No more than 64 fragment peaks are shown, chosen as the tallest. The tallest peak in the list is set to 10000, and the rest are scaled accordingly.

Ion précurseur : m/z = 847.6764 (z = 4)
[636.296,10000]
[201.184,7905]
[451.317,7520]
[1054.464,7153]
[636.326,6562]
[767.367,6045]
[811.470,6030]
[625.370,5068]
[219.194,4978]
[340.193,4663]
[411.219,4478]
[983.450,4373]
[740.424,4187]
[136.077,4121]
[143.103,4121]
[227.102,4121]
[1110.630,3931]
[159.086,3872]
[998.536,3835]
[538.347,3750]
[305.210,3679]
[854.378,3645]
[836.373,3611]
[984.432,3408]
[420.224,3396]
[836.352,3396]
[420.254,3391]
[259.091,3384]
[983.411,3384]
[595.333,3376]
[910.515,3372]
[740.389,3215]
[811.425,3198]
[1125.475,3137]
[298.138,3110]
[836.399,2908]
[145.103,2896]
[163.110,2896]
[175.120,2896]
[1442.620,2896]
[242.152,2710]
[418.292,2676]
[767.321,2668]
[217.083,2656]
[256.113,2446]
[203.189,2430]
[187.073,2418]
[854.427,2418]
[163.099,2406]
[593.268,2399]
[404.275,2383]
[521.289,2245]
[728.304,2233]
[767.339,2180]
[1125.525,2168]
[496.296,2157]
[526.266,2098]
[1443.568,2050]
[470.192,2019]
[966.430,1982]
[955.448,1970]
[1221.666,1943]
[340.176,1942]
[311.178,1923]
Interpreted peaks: {"y1": 451.317, "y2": 538.347, "y6": 910.515, "y8": 1110.630, "b2": 521.289, "b3": 636.326, "b4": 767.367, "b5": 854.378, "b6": 983.411, "b7": 1054.464, "b8": 1125.525, "y9-NH3": 1221.666, "b5-H2O": 836.373, "intact tag": 305.210}
Best candidate: [+304.2054]-DTDMSEAASDDPELALALQLSVADSSK[+304.2054]
Match probability: 90%
Alternatives: none
Mods: an iTRAQ 8-plex tag on the N-terminus and an iTRAQ 8-plex tag on K27; Molecular formula: C128[13C]14H235N35[15N]2O55S; Calculated monoisotopic mass: 3386.6860 Da; Mass error: -2.8 ppm; Intensity explained: 26%; Protein match: 26S proteasome non-ATPase regulatory subunit 4 homolog (Ahy_A01g003961, A0A445EUE2); Residues: 316-342; Taxon: Arachis hypogaea

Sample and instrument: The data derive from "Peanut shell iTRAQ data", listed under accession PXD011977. Species: Arachis hypogaea. The sample: run type: fraction series; material: shell; extract: high-pH reversed-phase peptide fraction; itraq channels: mixed treatment conditions. The digest was prepared with trypsin. These spectra were measured on TripleTOF 5600.